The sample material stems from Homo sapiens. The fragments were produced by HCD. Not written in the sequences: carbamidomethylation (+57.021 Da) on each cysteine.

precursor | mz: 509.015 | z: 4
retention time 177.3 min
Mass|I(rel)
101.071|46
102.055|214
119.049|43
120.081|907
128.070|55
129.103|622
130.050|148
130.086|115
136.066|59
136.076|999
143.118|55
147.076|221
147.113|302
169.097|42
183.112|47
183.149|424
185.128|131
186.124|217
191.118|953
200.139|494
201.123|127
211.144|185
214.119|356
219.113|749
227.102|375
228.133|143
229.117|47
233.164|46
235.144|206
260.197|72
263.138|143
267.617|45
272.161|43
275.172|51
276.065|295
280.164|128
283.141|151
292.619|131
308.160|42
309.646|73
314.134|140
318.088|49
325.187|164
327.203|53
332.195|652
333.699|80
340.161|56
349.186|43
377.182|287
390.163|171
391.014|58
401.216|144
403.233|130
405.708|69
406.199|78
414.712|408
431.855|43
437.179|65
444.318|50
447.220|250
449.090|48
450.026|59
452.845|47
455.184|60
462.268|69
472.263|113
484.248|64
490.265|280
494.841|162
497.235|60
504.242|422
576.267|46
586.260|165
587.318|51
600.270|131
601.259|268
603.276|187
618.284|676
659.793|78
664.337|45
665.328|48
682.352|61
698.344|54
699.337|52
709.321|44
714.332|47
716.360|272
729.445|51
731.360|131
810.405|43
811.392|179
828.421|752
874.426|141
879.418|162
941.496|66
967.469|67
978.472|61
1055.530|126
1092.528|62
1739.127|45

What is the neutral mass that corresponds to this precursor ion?
Mass (neutral) 2032.031 Da, computed as (m/z − 1.00728) × 4.

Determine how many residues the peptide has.
Its length is 19 residues.

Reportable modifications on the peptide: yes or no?
Yes, the peptide has deamidation on N16.

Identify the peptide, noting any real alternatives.
AFLASPEYVNLPINGN[Deamidated]GKQ
Estimated confidence: near certain, 99%

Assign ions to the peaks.
imm(Q) = 101.07 | imm(E) = 102.06 | imm(F) = 120.08 | y1-NH3 = 130.05 | imm(Y) = 136.08 | y1 = 147.08 | LP-CO internal = 183.15 | LA internal = 185.13 | GK internal = 186.12 | a2 = 191.12 | NL-CO internal = 200.14 | LP internal = 211.14 | VN internal = 214.12 | b2 = 219.11 | PE internal = 227.10 | NL internal = 228.13 | YV-CO internal = 235.14 | YV internal = 263.14 | LAS internal = 272.16 | y2 = 275.17 | y6++ = 309.65 | SPE internal = 314.13 | NLP internal = 325.19 | VNL internal = 327.20 | b3 = 332.20 | YVN internal = 377.18 | PEY internal = 390.16 | b4 = 403.23 | y8-NH3++ = 406.20 | y8++ = 414.71 | y4 = 447.22 | a5 = 462.27 | b5-H2O = 472.26 | b5 = 490.27 | PINGN[Deamidated] internal = 497.24 | y5 = 504.24 | b6 = 587.32 | y6-NH3 = 601.26 | PEYVN internal = 603.28 | y6 = 618.28 | b7-H2O = 698.34 | y7-NH3 = 714.33 | b7 = 716.36 | y7 = 731.36 | y8-NH3 = 811.39 | y8 = 828.42 | b8 = 879.42 | y9 = 941.50 | b10 = 1092.53

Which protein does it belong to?
Glutathione S-transferase P (GSTP1, P09211), residues 192 to 210.

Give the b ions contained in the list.
b2, b3, b4, b5, b6, b7, b8 and b10.